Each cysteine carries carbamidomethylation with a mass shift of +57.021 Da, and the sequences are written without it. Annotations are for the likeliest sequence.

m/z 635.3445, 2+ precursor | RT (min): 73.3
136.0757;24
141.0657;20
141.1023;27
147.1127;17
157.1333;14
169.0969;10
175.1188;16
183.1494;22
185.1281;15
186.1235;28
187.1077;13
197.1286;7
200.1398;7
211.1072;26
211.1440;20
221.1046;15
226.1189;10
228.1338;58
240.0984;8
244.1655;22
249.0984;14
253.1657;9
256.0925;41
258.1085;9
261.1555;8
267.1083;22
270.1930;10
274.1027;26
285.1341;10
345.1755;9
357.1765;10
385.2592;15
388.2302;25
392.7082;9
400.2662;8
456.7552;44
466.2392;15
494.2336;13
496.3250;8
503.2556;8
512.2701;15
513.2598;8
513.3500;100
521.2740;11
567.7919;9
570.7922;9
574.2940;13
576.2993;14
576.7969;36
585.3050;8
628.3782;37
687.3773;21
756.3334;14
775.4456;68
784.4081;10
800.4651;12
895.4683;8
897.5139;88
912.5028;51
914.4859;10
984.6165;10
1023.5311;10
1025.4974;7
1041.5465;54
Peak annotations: 175.1188: y1+ +R, 388.2302: y4+ +GGV, 503.2556: y5+ +D, 574.2940: y6+ +A, 687.3773: y7+ +I, 800.4651: y8+ +L, 897.5139: y9+ +P, 274.1027: b3+ +GTD, 141.0657: b2-H2O+, 256.0925: b3-H2O+, 357.1765: int IADG
Likeliest peptide: GTDVPLIADGGVR
Posterior probability: 99%
Calculated monoisotopic mass: 1268.6725 Da; Precursor error: +1.6 ppm; Matched intensity: 21%; Cleavages seen: 8 of 12; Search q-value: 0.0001; Protein: Inosine-5'-monophosphate dehydrogenase (guaB, Q1LND2); Residues: 328-340; Organism: Cupriavidus metallidurans; Order not shown by the fragments: G1-D3, G10-V12

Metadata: The analysed material came from Cupriavidus metallidurans CH34. Sample details: medium: Tris-buffered mineral salt medium with sodium gluconate. Enzyme used for proteolysis: trypsin. Fragmentation by HCD; spectra measured on Orbitrap Exploris 480.